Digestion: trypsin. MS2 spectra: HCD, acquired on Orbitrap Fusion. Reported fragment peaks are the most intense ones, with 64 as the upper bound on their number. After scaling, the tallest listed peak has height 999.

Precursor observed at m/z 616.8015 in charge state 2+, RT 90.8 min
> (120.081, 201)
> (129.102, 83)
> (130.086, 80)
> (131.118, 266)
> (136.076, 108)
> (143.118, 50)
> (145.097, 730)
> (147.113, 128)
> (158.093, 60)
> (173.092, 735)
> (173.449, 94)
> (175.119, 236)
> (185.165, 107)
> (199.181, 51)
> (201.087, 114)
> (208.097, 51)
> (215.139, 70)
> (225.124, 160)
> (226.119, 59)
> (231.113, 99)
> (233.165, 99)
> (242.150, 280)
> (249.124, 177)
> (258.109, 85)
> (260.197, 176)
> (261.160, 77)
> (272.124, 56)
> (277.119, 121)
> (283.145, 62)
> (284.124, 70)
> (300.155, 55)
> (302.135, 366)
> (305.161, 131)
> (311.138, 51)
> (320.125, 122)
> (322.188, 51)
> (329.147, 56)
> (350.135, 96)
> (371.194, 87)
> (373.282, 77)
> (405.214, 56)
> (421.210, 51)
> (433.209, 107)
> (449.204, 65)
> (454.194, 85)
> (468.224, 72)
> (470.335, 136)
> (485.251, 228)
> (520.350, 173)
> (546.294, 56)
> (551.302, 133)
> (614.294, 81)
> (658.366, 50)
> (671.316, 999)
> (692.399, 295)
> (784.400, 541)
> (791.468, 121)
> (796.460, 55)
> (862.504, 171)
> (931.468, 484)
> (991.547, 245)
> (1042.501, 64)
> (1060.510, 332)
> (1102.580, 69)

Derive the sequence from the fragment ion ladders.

For the precursor at m/z 616.8015 in charge state 2+, the neutral mass is 1231.588 Da.

In the y series, reading runs from the C-terminus and begins at water plus a proton (19.018):
y1 175.119: +156.101 = R
y2 322.188: +147.069 = F
y3 485.251: +163.063 = Y
y4 614.294: +129.043 = E
y5 671.316: +57.022 = G
y6 784.400: +113.084 = L/I
y7 931.468: +147.068 = F
y8 1060.510: +129.042 = E
MH+ - last y ion: 172.09 = tentatively A + T, order unknown

The b ions, taken from the N-terminus, build up from a proton (1.007):
b2 173.092: +172.085 = tentatively A + T, order unknown
b3 302.135: +129.043 = E
b4 449.204: +147.069 = F

Partial sequence: [172.085 Da]EFLGEYFR. L is written for L/I.

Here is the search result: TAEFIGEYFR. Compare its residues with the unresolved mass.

TA weighs 172.085, for the gap of 172.085.
Calculated mass 1231.587 Da; observed 1231.588 Da.

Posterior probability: 0.99
Peak identities: 120.081 (immonium F); 136.076 (immonium Y); 145.097 (a2); 158.093 (y1-17); 173.092 (b2); 175.119 (y1); 201.087 (int. AE); 233.165 (int. FI-28); 249.124 (int. EF-28); 261.160 (int. FI); 277.119 (int. EF); 283.145 (int. YF-28); 284.124 (b3-18); 300.155 (int. IGE); 302.135 (b3); 305.161 (y2-17); 311.138 (int. YF); 322.188 (y2); 350.135 (int. GEY); 421.210 (a4); 449.204 (b4); 468.224 (y3-17); 485.251 (y3); 614.294 (y4); 671.316 (y5); 784.400 (y6); 931.468 (y7); 1042.501 (y8-18); 1060.510 (y8)
Another precursor seems to contribute: IQEAVGDFLLK [z=2] - 147.113 (y1); 242.150 (b2); 260.197 (y2); 371.194 (b3); 373.282 (y3); 520.350 (y4); 692.399 (y6); 791.468 (y7); 862.504 (y8); 991.547 (y9)